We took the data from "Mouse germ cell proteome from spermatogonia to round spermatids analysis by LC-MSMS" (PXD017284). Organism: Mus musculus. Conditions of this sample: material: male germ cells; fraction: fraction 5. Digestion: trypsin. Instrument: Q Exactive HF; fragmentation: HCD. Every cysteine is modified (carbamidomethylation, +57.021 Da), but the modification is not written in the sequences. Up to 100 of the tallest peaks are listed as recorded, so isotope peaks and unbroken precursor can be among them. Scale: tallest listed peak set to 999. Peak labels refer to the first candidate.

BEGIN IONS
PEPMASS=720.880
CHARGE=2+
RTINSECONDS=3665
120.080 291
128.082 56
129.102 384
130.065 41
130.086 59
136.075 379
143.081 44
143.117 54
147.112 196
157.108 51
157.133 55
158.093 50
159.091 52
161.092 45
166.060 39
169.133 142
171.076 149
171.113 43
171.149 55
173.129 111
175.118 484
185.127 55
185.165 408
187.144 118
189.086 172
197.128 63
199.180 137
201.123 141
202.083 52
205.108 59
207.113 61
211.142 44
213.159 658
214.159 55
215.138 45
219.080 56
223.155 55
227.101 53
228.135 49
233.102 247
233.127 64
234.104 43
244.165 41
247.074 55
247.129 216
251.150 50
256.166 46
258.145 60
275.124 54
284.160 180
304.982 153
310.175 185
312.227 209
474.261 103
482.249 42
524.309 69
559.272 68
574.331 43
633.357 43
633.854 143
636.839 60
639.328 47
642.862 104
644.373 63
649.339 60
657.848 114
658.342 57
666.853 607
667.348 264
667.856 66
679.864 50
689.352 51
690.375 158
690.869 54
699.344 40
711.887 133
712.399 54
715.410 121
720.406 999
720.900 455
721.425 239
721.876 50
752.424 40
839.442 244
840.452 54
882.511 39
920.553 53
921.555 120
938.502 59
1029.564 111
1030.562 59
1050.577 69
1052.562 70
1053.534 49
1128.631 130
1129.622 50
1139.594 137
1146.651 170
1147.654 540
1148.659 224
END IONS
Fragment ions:
- 129.102: y_1-H2O
- 136.075: imm. Y
- 839.442: y_7
- 147.112: y_1
- 310.175: y_2
- 284.160: b_3-H2O
- 189.086: b_2
- 171.076: b_2-H2O
- 1139.594: y_10
- 711.887: parent-H2O²⁺
- 1052.562: y_9
- 524.309: y_4
- 130.086: y_1-NH3
- 938.502: y_8
- 840.452: y_7 iso1
- 689.352: b_7
- 639.328: y_5
- 161.092: a_2
- 752.424: y_6
Interpretation: STLSNVSLDTIYK (firm, 99%)
PTMs: none
Elemental formula: C63H105N15O23
Theoretical neutral mass: 1439.7508 Da
Matched intensity: 20%
Bonds covered: 10 of 12
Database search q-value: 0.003
Source protein: Coiled-coil domain-containing protein 90B, mitochondrial (Ccdc90b, Q8C3X2)
Position in protein: 88-100
Protein's organism: Mus musculus
Observed mass: 1439.745 Da
Peptide ends: one end was not made by the enzyme